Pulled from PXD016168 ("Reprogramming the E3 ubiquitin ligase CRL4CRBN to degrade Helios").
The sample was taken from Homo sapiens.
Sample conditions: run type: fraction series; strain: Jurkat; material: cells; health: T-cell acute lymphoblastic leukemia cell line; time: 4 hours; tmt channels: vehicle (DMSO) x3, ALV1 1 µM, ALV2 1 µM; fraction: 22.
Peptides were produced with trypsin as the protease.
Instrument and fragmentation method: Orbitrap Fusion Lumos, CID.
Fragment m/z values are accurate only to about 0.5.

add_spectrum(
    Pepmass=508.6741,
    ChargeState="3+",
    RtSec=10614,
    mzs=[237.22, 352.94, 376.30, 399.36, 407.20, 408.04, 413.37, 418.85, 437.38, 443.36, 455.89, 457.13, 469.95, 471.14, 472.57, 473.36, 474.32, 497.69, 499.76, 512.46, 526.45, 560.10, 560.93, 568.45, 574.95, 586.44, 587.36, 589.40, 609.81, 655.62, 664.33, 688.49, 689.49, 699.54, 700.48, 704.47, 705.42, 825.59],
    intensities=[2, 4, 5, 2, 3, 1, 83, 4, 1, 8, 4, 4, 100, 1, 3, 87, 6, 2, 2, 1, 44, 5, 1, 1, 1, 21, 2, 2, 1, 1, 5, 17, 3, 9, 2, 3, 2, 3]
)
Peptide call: (+229.16)-LFVVHLLPK(+229.16) (0.99)
Modified residues: a TMT 6/10/11-plex tag on the N-terminus and a TMT 6/10/11-plex tag on K9 | Calculated monoisotopic mass: 1523.0005 Da | Mass error: -0.0 ppm | Matched intensity: 87% | Backbone bonds with an ion: 6 of 8 | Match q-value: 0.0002 | Protein: Centrosomal protein of 72 kDa (CEP72, Q9P209) | Taxon: Homo sapiens | Observed mass: 1523.000 Da
Ions assigned:
  376.30 y1
  413.37 b5(2+)
  418.85 y5(2+)
  469.95 b6(2+)
  473.36 y2
  474.32 y2+i
  526.45 b7(2+)
  586.44 y3
  587.36 y3+i
  589.40 b3
  688.49 b4
  689.49 b4+i
  699.54 y4
  700.48 y4+i
  825.59 b5